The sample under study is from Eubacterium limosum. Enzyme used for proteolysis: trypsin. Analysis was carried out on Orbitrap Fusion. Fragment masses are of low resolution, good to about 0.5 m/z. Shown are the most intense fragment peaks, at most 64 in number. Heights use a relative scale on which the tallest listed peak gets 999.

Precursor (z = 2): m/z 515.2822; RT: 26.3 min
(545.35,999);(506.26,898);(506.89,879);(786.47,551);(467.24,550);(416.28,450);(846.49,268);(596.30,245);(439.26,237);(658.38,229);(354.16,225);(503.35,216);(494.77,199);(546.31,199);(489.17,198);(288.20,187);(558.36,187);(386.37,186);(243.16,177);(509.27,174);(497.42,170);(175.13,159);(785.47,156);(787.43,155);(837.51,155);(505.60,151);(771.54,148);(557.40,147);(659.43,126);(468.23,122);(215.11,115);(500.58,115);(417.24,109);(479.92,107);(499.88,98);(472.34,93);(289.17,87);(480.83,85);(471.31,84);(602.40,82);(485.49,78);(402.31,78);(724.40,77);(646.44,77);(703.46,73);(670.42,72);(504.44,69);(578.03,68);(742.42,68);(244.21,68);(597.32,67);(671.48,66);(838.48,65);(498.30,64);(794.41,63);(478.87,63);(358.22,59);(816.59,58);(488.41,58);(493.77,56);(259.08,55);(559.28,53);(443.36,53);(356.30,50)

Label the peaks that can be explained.
y1+ = 175.13 | y2+ = 288.20 | y3+ = 416.28 | y4+ = 545.35 | y5+ = 658.38 | y6+ = 771.54 | y6++ = 386.37 | b2+ = 259.08 | b6+ = 742.42 | b3-H2O+ = 354.16 | b4-H2O+ = 467.24 | b5-H2O+ = 596.30 | b6-H2O+ = 724.40 | b7-H2O+ = 837.51 | prec-H2O++ = 506.26 | y3+ isotope = 417.24 | b4-H2O+ isotope = 468.23 | y4+ isotope = 546.31 | y5+ isotope = 659.43

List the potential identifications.
EELLEQIR
Confidence: secure
Competing matches: none close

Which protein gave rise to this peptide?
Carbamoyl phosphate synthase small chain (carA, A0AAC9QTG3), residues 147 to 154.

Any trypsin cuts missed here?
Count: 0.